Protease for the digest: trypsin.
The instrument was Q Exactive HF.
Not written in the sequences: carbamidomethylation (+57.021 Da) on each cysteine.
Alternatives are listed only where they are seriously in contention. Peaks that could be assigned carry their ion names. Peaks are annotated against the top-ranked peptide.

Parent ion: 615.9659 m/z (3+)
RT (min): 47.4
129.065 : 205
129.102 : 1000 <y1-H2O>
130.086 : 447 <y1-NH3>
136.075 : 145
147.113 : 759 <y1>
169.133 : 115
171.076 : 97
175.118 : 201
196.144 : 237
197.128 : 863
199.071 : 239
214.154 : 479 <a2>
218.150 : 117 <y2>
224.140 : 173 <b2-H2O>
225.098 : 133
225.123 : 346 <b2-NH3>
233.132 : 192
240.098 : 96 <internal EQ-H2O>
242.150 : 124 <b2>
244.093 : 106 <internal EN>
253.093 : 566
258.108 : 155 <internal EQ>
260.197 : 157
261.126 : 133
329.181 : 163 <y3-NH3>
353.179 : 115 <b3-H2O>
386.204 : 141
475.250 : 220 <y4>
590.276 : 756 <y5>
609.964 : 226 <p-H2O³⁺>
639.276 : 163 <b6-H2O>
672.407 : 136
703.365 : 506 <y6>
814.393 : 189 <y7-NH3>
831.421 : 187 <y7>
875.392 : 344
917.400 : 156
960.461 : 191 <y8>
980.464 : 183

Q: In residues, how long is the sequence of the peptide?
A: Its length is 16 residues.

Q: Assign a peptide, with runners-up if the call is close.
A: {"QLENGDKTEQIDEQAK": "99%"}

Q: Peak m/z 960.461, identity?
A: m/z 960.461 is labelled y8, which refers to the last 8 residues (EQIDEQAK), charge 1+.

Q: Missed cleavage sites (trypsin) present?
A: Uncut after K7; total 1.

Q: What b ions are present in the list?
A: b2.